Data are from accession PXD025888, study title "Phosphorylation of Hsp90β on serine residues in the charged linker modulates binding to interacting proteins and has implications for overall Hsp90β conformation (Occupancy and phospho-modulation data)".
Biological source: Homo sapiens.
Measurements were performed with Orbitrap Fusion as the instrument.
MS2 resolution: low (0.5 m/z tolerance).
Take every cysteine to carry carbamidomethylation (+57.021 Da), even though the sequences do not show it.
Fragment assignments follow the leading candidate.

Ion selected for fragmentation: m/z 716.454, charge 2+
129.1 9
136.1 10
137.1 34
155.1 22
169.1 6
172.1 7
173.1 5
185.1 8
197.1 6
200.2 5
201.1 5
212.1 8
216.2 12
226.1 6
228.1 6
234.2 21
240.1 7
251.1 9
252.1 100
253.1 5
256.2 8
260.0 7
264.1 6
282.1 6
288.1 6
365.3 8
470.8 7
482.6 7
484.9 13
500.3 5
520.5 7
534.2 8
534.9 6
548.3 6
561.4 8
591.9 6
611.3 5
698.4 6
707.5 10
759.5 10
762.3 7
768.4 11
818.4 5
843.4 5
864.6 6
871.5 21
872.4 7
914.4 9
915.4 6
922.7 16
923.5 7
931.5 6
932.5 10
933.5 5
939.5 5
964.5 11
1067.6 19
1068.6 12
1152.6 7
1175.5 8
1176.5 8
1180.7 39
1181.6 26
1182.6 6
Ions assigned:
ion	m/z
y1 +K[+8.0142]	155.1
y2 +P	252.1
y3 +I	365.3
y5 +PV	561.4
y8 +EEL	932.5
y9 +K[+8.0142]	1068.6
y10(2+) +N	591.9
b4	500.3
b7 +EEL	871.5
b8(2+) +P	484.9
b9 +V	1067.6
b10 +I	1180.7
y1-H2O	137.1
y2-H2O	234.2
y8-H2O	914.4
b5-H2O	611.3
p-H2O(2+)	707.5
b7 M+1	872.4
y8 M+1	933.5
b10 M+1	1181.6
Best candidate: K[+8.0142]LNK[+8.0142]EELPVIPK[+8.0142]
ID confidence: confident
Mods: a heavy SILAC label on K1, a heavy SILAC label on K4 and a heavy SILAC label on K12
Calculated mass: 1430.8923 Da
From protein: Coiled-coil domain-containing protein 86 (CCDC86, Q9H6F5)
Location: 226-237
Neutral mass: 1430.893 Da